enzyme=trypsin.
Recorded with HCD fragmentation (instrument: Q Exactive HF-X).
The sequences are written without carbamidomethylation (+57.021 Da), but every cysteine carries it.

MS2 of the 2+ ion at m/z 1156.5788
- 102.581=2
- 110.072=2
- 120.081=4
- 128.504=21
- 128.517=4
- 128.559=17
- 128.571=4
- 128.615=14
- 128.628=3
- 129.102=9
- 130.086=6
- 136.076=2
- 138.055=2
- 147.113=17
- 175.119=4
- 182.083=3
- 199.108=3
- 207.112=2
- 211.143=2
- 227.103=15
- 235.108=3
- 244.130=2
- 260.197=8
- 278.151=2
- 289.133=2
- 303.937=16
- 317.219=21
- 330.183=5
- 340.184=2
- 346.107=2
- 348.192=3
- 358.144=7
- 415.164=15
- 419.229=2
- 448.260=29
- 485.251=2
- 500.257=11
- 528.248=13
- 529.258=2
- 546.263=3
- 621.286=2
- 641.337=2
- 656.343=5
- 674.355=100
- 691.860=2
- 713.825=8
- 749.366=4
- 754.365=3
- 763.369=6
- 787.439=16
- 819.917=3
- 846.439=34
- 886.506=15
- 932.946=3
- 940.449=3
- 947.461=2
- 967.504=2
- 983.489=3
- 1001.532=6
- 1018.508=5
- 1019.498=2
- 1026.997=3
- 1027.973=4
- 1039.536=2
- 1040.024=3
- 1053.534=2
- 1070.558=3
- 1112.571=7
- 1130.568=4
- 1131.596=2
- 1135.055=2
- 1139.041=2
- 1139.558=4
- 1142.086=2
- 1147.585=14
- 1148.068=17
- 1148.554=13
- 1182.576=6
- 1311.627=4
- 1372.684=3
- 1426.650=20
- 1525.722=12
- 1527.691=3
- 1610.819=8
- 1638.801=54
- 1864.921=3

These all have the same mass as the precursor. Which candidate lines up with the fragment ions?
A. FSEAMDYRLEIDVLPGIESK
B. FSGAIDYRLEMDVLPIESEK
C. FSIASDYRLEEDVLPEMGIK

FSIASDYRLEEDVLPEMGIK, option C.

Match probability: 99%
Marked peaks: 147.113 (y1), 260.197 (y2), 317.219 (y3), 448.260 (y4), 674.355 (y6), 787.439 (y7), 886.506 (y8), 1001.532 (y9), 1130.568 (y10), 1372.684 (y12), 846.439 (y14 2+), 947.461 (y16 2+), 1039.536 (y18 2+), 235.108 (b2), 348.192 (b3), 419.229 (b4), 621.286 (b6), 940.449 (b8), 1053.534 (b9), 1182.576 (b10), 1311.627 (b11), 1426.650 (b12), 713.825 (b12 2+), 1525.722 (b13), 763.369 (b13 2+), 1638.801 (b14), 819.917 (b14 2+), 1864.921 (b16), 932.946 (b16 2+), 1026.997 (b18 2+), 129.102 (y1-H2O), 130.086 (y1-NH3), 656.343 (y6-H2O), 1112.571 (y10-H2O), 330.183 (b3-H2O), 754.365 (b13-H2O 2+), 207.112 (a2), 1147.585 (parent-H2O 2+), 1148.068 (parent-NH3 2+), 199.108 (int. PE-CO), 211.143 (int. LP), 227.103 (int. PE), 340.184 (int. LPE), 358.144 (int. PEM), 415.164 (int. PEMG), 528.248 (int. PEMGI), 120.081 (imm. F), 136.076 (imm. Y)